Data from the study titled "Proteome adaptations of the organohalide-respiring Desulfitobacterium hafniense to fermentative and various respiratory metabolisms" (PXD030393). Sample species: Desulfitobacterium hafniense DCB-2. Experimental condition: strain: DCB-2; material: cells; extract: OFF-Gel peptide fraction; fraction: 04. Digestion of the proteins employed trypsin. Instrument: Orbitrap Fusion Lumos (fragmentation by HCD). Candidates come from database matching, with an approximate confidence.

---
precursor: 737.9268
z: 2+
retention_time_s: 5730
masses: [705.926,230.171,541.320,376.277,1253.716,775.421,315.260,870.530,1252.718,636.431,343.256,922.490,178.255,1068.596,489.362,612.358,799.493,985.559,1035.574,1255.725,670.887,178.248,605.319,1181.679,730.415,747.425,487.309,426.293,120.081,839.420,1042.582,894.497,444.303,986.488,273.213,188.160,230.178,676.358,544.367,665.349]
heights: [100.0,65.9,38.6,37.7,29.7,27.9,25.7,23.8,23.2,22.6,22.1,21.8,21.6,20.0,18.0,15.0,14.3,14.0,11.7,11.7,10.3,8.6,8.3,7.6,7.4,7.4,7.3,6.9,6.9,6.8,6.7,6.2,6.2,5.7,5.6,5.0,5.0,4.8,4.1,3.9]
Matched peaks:
376.277  y1 +K(tmt)
489.362  y2 +I
636.431  y3 +F
799.493  y4 +Y
870.530  y5 +A
985.559  y6 +D
343.256  b1 +(tmt)-L
605.319  b3 +M(ox)D
676.358  b4 +A
839.420  b5 +Y
986.488  b6 +F
1068.596  y7-CH4SO
426.293  b2-CH4SO
541.320  b3-CH4SO
612.358  b4-CH4SO
775.421  b5-CH4SO
922.490  b6-CH4SO
1035.574  b7-CH4SO
315.260  a1
705.926  precursor-CH4SO++
120.081  immonium F
230.171  tag ion
Putative peptide: (tmt)-LM(ox)DAYFIK(tmt)
Est. probability: 99%
Mods: a TMT 6/10/11-plex tag on the N-terminus, oxidation on M2 and a TMT 6/10/11-plex tag on K8
Mass error: +5.6 ppm
Cleavages seen: 7 of 7
Protein's organism: Desulfitobacterium hafniense
Measured neutral mass: 1473.839 Da